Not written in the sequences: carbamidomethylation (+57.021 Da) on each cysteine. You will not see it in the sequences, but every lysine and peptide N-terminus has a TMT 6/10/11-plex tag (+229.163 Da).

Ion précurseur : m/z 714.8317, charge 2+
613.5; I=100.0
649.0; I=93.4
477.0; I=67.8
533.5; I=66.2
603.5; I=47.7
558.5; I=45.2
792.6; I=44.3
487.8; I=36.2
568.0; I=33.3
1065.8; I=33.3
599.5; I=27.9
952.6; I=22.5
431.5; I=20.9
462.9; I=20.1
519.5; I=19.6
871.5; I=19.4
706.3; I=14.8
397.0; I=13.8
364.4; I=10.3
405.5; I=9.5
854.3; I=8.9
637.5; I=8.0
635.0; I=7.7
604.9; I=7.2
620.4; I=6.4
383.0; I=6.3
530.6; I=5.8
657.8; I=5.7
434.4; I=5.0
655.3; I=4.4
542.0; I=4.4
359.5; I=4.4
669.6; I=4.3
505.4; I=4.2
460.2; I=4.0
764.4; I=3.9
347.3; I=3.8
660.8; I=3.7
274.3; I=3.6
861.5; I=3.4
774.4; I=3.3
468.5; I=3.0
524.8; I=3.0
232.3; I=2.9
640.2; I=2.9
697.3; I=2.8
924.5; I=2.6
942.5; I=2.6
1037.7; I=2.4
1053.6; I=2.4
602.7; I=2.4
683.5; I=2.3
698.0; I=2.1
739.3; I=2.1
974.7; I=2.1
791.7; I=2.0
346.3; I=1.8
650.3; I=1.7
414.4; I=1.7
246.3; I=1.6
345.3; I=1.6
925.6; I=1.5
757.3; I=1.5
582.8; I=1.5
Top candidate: EQAPHCICAN (0.99)
Modified residues: only the fixed ones
Theoretical neutral mass: 1427.6489 Da
Matched intensity: 60%
Bonds covered: 8 of 9
Protein match: Alpha-2-macroglobulin (A2M, P01023)
Location: 842-851
Observed mass: 1427.649 Da
Order taken from the database: P4-H5
Assigned peaks:
  364.4 y3
  871.5 y7
  942.5 y8
  359.5 b1
  558.5 b3
  792.6 b5
  397.0 b5^2
  952.6 b6
  477.0 b6^2
  1065.8 b7
  533.5 b7^2
  613.5 b8^2
  649.0 b9^2
  346.3 y3-H2O
  347.3 y3-NH3
  620.4 y5-NH3
  1053.6 y9-NH3
  530.6 a3
  1037.7 a7

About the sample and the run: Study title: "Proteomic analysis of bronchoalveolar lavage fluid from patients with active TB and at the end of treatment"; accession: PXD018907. The origin of the sample is Homo sapiens. Conditions of this sample: material: bronchoalveolar lavage fluid supernatant; mixed groups: active TB pretreatment and end of treatment in one TMT set; extract: albumin and IgG depleted, C18 StageTip fractionated peptides; fraction: fraction 2. The digestion used trypsin. Note that the data were acquired on Orbitrap Fusion Lumos with CID fragmentation. Fragment m/z values are accurate only to about 0.5.